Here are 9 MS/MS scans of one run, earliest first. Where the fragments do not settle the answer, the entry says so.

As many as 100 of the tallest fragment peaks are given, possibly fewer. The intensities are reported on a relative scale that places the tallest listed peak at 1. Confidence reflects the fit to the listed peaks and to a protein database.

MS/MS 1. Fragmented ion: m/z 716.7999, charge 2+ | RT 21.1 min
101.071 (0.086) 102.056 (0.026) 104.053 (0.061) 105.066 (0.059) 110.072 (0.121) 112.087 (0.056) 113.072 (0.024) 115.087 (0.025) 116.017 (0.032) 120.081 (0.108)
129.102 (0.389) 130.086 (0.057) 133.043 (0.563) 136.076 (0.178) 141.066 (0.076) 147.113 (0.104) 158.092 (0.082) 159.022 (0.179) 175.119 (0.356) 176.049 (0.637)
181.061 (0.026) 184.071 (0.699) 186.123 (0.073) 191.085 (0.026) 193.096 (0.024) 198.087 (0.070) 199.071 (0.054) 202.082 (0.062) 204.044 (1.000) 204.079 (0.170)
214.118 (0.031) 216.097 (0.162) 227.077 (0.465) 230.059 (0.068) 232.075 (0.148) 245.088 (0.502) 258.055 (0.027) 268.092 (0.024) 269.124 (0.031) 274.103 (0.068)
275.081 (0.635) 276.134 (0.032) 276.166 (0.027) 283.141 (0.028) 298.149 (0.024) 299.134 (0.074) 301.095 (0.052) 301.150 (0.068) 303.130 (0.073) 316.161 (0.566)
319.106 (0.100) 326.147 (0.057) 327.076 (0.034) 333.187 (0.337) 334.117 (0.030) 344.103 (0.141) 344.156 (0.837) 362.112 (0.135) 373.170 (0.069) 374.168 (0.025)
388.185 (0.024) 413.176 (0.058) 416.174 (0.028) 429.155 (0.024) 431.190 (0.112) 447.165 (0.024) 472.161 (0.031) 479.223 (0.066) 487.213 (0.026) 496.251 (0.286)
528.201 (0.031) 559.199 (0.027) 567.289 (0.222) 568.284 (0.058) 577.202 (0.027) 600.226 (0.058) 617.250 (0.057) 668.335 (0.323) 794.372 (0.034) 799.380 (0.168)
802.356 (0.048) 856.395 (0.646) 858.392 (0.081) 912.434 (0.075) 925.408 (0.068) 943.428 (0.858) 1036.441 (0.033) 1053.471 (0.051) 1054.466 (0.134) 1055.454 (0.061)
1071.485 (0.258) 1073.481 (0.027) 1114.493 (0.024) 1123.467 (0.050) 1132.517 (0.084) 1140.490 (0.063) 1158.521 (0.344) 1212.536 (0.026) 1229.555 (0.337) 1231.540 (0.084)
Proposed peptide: [+43.0058]-C[+57.0215]ASQSGMTAYGTR [99%]
Protein match: Calponin-2 (CNN2, Q99439)
What each peak is: 175.12 (y1); 276.17 (y2); 333.19 (y3); 496.25 (y4); 567.29 (y5); 668.34 (y6); 799.38 (y7); 856.40 (y8); 943.43 (y9); 1071.49 (y10); 1158.52 (y11); 1229.56 (y12); 204.04 (b1); 275.08 (b2); 362.11 (b3); 577.20 (b5); 158.09 (y1-NH3); 316.16 (y3-NH3); 479.22 (y4-NH3); 1053.47 (y10-H2O); 1054.47 (y10-NH3); 1212.54 (y12-NH3); 344.10 (b3-H2O); 472.16 (b4-H2O); 176.05 (a1); 334.12 (a3); 198.09 (int SQ-H2O); 216.10 (int SQ); 303.13 (int SQS); 374.17 (int ASQS); 101.07 (Q immonium); 104.05 (M immonium); 112.09 (R-NH3 immonium); 133.04 (C(cam) immonium); 136.08 (Y immonium)

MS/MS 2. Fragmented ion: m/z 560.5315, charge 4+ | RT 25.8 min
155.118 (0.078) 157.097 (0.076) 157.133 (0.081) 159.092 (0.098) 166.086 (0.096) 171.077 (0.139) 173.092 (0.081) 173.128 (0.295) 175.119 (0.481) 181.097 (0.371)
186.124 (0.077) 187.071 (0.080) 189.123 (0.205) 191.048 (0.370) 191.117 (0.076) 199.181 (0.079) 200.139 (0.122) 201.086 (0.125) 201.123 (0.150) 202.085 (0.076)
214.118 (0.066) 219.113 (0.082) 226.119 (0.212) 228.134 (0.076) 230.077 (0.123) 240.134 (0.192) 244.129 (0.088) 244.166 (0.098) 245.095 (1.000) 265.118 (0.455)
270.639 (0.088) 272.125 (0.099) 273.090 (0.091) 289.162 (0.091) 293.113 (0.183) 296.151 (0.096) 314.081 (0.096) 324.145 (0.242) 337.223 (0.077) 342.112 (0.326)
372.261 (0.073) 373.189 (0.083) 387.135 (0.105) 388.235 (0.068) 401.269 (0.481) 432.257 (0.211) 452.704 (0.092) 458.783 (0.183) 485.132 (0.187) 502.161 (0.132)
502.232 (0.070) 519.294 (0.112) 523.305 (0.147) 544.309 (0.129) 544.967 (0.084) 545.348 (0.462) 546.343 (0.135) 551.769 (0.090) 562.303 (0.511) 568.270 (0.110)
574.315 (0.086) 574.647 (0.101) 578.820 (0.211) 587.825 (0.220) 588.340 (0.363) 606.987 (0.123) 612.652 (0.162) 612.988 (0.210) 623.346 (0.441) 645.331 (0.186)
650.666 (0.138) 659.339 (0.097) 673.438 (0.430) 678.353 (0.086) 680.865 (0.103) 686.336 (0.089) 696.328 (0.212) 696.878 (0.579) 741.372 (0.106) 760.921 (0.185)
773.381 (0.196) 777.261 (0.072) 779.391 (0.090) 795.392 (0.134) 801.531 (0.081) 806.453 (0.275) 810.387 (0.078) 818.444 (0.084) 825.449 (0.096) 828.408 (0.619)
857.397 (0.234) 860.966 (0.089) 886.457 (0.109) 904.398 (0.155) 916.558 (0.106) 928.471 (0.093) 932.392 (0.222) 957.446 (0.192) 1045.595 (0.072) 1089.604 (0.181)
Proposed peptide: [+43.0058]-M[+15.9949]VNDAEKFAEEDKKLKER [99%]
Protein match: Endoplasmic reticulum chaperone BiP (HSPA5, P11021)
What each peak is: 175.12 (y1); 432.26 (y3); 673.44 (y5); 337.22 (y5++); 801.53 (y6); 401.27 (y6++); 916.56 (y7); 458.78 (y7++); 1045.60 (y8); 523.31 (y8++); 587.83 (y9++); 623.35 (y10++); 696.88 (y11++); 760.92 (y12++); 825.45 (y13++); 860.97 (y14++); 574.32 (y14+++); 612.65 (y15+++); 650.67 (y16+++); 191.05 (b1); 578.82 (y9-H2O++); 226.12 (b2-CH4SO); 387.14 (b3-NH3); 502.16 (b4-NH3); 574.65 (y14+++ isotope); 612.99 (y15+++ isotope)

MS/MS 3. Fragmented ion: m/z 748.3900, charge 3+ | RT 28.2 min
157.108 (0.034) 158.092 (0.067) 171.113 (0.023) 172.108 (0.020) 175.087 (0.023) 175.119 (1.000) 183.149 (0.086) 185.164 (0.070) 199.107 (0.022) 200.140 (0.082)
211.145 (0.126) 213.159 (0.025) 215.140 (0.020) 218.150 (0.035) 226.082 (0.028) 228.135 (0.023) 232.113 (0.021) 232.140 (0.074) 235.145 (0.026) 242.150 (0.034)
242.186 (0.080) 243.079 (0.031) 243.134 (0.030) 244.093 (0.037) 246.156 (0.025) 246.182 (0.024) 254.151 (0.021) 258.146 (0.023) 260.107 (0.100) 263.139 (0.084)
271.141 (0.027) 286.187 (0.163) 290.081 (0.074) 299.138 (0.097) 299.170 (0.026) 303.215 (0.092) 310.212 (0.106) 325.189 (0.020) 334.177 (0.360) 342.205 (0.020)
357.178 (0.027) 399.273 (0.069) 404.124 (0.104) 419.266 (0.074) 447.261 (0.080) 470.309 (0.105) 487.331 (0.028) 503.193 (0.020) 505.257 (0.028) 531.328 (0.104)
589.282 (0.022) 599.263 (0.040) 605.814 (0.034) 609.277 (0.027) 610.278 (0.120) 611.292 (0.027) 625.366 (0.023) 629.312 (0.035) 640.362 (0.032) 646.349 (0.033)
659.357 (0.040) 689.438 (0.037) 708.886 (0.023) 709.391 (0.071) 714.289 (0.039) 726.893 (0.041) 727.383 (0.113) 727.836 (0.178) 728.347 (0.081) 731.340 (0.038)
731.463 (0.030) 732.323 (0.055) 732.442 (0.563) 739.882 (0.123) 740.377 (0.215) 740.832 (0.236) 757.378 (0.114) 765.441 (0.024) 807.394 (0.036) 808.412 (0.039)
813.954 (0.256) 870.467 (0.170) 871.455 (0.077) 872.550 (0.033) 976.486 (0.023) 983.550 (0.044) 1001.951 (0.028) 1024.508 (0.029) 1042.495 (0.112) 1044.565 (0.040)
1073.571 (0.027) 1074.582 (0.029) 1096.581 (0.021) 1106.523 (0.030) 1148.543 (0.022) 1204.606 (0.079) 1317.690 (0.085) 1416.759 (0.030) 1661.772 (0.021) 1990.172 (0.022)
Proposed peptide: VC[+57.0215]EN[+0.9840]IPIVLC[+57.0215]GNKVDIKDR [75%]; VC[+57.0215]ENIPIVLC[+57.0215]GNKVDIKDR via the M+1 peak [25%]
Protein match: GTP-binding nuclear protein Ran (RAN, P62826)
What each peak is under the best match: 175.12 (y1); 531.33 (y4); 646.35 (y5); 1044.57 (y9); 1204.61 (y10); 1317.69 (y11); 659.36 (y11++); 1416.76 (y12); 708.89 (y12++); 765.44 (y13++); 813.95 (y14++); 260.11 (b2); 157.11 (y1-H2O); 158.09 (y1-NH3); 232.11 (a2); 310.21 (int PIV)

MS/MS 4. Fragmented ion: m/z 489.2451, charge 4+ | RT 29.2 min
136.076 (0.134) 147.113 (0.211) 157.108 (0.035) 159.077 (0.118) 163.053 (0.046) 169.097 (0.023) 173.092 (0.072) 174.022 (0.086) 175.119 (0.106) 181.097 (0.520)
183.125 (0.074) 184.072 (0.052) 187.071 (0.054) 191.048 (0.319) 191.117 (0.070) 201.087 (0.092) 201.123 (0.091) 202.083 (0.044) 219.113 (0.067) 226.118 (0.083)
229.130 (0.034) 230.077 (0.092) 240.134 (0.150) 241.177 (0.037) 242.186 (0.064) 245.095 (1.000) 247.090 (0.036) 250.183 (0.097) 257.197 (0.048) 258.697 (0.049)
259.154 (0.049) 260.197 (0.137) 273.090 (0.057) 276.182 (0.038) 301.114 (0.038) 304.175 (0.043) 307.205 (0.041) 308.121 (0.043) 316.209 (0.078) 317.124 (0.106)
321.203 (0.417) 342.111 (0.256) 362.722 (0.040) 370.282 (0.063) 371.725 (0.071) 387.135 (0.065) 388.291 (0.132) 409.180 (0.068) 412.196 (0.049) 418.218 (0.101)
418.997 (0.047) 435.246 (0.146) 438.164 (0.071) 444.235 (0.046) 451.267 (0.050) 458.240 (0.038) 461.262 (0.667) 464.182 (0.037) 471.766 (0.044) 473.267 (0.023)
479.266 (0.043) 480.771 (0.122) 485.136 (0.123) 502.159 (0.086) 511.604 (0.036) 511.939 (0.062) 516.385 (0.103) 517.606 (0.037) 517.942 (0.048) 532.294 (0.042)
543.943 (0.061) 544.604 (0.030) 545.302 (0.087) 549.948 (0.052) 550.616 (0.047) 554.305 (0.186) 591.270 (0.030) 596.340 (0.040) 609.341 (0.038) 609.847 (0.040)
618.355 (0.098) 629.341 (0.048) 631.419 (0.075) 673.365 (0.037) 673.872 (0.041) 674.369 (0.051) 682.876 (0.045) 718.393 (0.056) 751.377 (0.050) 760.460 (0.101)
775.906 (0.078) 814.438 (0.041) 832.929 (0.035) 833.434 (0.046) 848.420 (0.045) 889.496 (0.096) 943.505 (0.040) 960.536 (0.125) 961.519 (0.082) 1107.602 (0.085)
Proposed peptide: [+43.0058]-M[+15.9949]VNDAEKFAEEDKKLK [99%]
Protein match: Endoplasmic reticulum chaperone BiP (HSPA5, P11021)
What each peak is: 147.11 (y1); 260.20 (y2); 388.29 (y3); 516.39 (y4); 258.70 (y4++); 631.42 (y5); 316.21 (y5++); 760.46 (y6); 889.50 (y7); 960.54 (y8); 480.77 (y8++); 1107.60 (y9); 554.31 (y9++); 618.36 (y10++); 682.88 (y11++); 718.39 (y12++); 479.27 (y12+++); 775.91 (y13++); 517.61 (y13+++); 832.93 (y14++); 191.05 (b1); 242.19 (y2-H2O); 370.28 (y3-H2O); 250.18 (y4-NH3++); 307.21 (y5-H2O++); 371.73 (y6-H2O++); 943.51 (y8-NH3); 471.77 (y8-H2O++); 545.30 (y9-H2O++); 609.34 (y10-H2O++); 673.87 (y11-H2O++); 226.12 (b2-CH4SO); 387.14 (b3-NH3); 502.16 (b4-NH3); 163.05 (a1); 301.11 (int NDA); 517.94 (y13+++ isotope); 609.85 (y10-H2O++ isotope); 674.37 (y11-H2O++ isotope); 833.43 (y14++ isotope)

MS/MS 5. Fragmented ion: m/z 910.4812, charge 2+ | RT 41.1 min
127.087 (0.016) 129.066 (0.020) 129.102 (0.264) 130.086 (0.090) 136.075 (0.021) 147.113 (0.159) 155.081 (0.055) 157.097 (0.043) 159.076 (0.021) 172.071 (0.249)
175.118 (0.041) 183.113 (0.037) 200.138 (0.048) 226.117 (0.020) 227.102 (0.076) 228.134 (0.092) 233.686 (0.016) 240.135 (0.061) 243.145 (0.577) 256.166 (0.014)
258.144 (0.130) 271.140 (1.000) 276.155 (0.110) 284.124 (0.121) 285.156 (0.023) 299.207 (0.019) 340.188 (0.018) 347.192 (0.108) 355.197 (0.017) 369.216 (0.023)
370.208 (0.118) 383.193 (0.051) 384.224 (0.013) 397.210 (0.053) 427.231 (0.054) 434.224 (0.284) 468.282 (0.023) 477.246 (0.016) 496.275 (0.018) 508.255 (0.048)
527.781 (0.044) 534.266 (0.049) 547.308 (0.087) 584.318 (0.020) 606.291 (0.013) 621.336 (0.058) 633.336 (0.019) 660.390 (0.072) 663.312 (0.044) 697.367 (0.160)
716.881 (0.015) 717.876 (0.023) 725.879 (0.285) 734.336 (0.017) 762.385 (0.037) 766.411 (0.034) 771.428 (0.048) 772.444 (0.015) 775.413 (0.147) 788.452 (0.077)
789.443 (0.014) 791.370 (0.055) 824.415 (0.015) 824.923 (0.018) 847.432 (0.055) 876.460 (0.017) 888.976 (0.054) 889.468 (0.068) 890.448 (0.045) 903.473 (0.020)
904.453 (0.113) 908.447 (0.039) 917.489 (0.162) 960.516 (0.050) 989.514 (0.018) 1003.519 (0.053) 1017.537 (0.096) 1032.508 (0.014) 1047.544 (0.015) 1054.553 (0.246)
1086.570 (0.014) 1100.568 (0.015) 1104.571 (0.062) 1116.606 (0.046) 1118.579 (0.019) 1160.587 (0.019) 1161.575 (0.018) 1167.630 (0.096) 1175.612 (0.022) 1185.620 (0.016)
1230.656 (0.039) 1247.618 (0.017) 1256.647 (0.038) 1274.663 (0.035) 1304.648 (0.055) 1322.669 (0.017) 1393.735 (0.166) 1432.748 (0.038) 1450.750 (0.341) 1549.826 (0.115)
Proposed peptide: [+43.0058]-AGVVGPELHEQLLSAEK [99%]
Protein match: Plectin (PLEC, Q15149)
What each peak is: 147.11 (y1); 276.16 (y2); 347.19 (y3); 434.22 (y4); 547.31 (y5); 660.39 (y6); 788.45 (y7); 917.49 (y8); 1054.55 (y9); 527.78 (y9++); 1167.63 (y10); 584.32 (y10++); 1393.74 (y12); 697.37 (y12++); 1450.75 (y13); 725.88 (y13++); 1549.83 (y14); 775.41 (y14++); 172.07 (b2); 271.14 (b3); 370.21 (b4); 427.23 (b5); 766.41 (b8); 903.47 (b9); 1032.51 (b10); 129.10 (y1-H2O); 130.09 (y1-NH3); 258.14 (y2-H2O); 771.43 (y7-NH3); 1432.75 (y13-H2O); 716.88 (y13-H2O++); 243.15 (a3); 127.09 (int GP-CO); 155.08 (int GP); 157.10 (int GV); 159.08 (int SA); 227.10 (int PE); 256.17 (int GVV); 284.12 (int GPE); 340.19 (int PEL); 383.19 (int VGPE); 397.21 (int GPEL); 477.25 (int PELH); 606.29 (int PELHE)

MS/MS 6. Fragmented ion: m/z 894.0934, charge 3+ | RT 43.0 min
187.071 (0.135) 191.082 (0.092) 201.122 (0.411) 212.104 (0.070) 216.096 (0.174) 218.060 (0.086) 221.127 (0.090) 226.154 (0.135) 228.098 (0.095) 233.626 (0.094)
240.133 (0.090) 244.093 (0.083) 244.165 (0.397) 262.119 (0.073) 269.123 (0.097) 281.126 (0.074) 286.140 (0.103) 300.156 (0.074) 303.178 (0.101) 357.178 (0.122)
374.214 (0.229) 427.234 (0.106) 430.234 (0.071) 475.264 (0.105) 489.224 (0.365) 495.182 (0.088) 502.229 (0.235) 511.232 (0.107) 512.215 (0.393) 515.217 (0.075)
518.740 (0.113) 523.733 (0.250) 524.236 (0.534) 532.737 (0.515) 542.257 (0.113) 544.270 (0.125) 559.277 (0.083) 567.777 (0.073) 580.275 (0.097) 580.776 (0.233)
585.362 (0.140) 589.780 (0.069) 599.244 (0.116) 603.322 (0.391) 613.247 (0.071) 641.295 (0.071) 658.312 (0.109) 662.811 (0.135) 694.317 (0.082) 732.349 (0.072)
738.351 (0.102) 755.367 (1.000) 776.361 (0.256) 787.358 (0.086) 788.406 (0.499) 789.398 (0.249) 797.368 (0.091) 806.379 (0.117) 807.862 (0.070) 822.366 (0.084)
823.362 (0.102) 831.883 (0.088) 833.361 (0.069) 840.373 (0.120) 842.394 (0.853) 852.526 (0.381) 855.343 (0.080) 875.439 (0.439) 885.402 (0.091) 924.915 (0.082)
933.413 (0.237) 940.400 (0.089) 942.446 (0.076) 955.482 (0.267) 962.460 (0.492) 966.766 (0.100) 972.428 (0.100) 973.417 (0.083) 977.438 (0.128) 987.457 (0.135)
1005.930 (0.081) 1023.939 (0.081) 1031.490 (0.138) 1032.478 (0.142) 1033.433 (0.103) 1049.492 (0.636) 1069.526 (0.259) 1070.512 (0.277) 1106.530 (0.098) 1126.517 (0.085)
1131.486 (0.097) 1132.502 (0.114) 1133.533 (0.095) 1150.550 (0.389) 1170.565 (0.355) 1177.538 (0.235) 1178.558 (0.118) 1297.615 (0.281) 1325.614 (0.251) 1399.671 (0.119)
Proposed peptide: [+43.0058]-FNGGGHINHSIFWTNLSPNGGGEPK [99%]
Protein match: Superoxide dismutase [Mn], mitochondrial (SOD2, P04179)
What each peak is: 244.17 (y2); 430.23 (y4); 544.27 (y6); 658.31 (y7); 755.37 (y8); 842.39 (y9); 955.48 (y10); 1069.53 (y11); 1170.57 (y12); 191.08 (b1); 613.25 (b6); 840.37 (b8); 977.44 (b9); 489.22 (b9++); 532.74 (b10++); 1177.54 (b11); 662.81 (b12++); 806.38 (b14++); 226.15 (y2-H2O); 641.30 (y7-NH3); 738.35 (y8-NH3); 822.37 (b8-H2O); 823.36 (b8-NH3); 523.73 (b10-H2O++); 580.28 (b11-H2O++); 580.78 (b11-NH3++); 797.37 (b14-H2O++); 244.09 (int GGE); 269.12 (int PNG)

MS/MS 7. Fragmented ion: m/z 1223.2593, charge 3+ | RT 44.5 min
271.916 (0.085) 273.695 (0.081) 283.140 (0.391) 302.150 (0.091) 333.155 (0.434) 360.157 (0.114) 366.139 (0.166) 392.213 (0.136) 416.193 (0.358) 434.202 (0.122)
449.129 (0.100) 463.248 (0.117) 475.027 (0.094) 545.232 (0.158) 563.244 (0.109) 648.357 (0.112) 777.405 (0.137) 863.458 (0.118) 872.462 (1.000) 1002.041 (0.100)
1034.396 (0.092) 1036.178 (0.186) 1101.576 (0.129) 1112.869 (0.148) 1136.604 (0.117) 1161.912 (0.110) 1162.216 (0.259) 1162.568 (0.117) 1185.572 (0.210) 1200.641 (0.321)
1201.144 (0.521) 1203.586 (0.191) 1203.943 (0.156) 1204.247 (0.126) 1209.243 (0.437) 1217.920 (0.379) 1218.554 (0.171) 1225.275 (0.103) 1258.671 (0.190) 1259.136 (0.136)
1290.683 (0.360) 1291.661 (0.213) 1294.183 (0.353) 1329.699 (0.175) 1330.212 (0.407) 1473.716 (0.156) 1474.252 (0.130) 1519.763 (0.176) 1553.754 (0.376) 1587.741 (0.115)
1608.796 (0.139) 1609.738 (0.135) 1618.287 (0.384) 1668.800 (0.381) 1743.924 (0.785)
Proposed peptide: [+43.0058]-AAFTEC[+57.0215]C[+57.0215]QAADKAAC[+57.0215]LLPKLDELRDEGKASSAK [90%]
Protein match: Albumin (ALB, P02768)
What each peak is: 392.21 (y4); 463.25 (y5); 648.36 (y7); 777.41 (y8); 1290.68 (y12); 1743.92 (y16); 872.46 (y16++); 1136.60 (y21++); 1200.64 (y22++); 333.16 (b3); 434.20 (b4); 563.24 (b5); 863.46 (y16-H2O++); 1608.80 (y29-H2O++); 416.19 (b4-H2O); 545.23 (b5-H2O); 1201.14 (y22++ isotope)

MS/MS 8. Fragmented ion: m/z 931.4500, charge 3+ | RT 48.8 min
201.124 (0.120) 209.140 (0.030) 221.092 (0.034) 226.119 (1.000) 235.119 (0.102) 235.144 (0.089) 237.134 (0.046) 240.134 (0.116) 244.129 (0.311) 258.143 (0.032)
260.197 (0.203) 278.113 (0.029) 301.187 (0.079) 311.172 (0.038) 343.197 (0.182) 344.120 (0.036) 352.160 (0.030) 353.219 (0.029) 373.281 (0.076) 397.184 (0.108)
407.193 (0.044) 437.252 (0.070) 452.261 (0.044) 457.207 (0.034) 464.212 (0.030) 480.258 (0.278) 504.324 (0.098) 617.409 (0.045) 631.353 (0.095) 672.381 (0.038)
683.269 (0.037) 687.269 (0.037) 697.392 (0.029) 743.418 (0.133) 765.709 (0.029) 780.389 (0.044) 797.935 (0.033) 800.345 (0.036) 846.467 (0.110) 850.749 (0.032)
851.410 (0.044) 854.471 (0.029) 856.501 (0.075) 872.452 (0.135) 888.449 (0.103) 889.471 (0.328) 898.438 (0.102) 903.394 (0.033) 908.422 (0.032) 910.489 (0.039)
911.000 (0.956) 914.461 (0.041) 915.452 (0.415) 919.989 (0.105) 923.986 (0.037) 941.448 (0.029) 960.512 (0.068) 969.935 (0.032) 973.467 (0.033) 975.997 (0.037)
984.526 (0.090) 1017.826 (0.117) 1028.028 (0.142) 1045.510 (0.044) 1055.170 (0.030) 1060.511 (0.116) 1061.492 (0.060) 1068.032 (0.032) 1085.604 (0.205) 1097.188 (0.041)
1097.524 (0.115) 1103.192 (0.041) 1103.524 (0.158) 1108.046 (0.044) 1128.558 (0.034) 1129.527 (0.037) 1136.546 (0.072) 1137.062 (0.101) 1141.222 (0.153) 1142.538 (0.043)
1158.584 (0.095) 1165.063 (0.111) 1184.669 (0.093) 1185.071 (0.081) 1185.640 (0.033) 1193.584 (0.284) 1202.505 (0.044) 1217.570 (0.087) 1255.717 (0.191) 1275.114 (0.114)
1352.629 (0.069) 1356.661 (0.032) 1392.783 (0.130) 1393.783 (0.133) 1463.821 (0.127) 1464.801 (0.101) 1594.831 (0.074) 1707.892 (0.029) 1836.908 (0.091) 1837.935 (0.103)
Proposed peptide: [+43.0058]-TVYGGGC[+57.0215]SEMLMAHAVTQLANRTPGK [99%]
Protein match: T-complex protein 1 subunit beta (CCT2, P78371)
What each peak is: 301.19 (y3); 672.38 (y6); 743.42 (y7); 856.50 (y8); 1085.60 (y10); 1184.67 (y11); 1255.72 (y12); 1392.78 (y13); 1463.82 (y14); 1594.83 (y15); 797.94 (y15++); 854.47 (y16++); 919.99 (y17++); 984.53 (y18++); 1028.03 (y19++); 1108.05 (y20++); 1136.55 (y21++); 1165.06 (y22++); 1193.58 (y23++); 1275.11 (y24++); 244.13 (b2); 407.19 (b3); 464.21 (b4); 911.00 (y17-H2O++); 976.00 (y18-NH3++); 1185.07 (y23-NH3++); 226.12 (b2-H2O); 201.12 (int VT); 221.09 (int YG); 278.11 (int YGG); 343.20 (int TQL); 1393.78 (y13 isotope)

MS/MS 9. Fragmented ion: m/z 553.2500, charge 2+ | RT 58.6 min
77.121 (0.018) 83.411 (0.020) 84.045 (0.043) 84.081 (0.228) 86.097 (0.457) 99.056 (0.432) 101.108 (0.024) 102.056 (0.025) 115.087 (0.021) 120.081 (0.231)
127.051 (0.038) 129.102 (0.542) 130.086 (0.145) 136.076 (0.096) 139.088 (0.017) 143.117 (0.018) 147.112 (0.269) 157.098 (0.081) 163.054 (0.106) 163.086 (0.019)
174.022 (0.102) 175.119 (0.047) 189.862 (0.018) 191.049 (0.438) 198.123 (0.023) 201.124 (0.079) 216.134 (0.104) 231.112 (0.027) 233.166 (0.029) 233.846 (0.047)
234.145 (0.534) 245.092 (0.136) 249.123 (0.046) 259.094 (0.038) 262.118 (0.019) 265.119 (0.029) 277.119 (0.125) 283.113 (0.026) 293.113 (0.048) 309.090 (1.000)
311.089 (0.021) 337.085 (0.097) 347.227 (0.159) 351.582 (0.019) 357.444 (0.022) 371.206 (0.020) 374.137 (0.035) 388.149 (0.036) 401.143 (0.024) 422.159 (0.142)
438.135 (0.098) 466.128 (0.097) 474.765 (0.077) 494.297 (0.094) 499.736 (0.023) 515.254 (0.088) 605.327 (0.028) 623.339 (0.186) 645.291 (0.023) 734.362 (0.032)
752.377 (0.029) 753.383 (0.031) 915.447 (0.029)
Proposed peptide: [+43.0058]-M[+15.9949]YEEFLSK [99%]
What each peak is: 147.11 (y1); 234.15 (y2); 347.23 (y3); 494.30 (y4); 623.34 (y5); 752.38 (y6); 915.45 (y7); 191.05 (b1); 129.10 (y1-H2O); 130.09 (y1-NH3); 216.13 (y2-H2O); 605.33 (y5-H2O); 163.05 (a1); 201.12 (int LS); 249.12 (int EF-CO); 259.09 (int EE); 265.12 (int YE-CO); 277.12 (int EF); 293.11 (int YE); 422.16 (int YEE); 84.05 (E-H2O immonium); 84.08 (K-NH3 immonium); 86.10 (L/I immonium); 101.11 (K immonium); 102.06 (E immonium); 120.08 (F immonium); 136.08 (Y immonium)

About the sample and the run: The sample was taken from Homo sapiens. Experimental condition: material: lung tissue; clinical group: lung squamous cell carcinoma tumor; method: label-free LC-MS/MS, Q Exactive, basic reversed-phase fractionation; fraction: bRPLC fraction 03. The proteins underwent trypsin digestion. Fragmentation was done with HCD.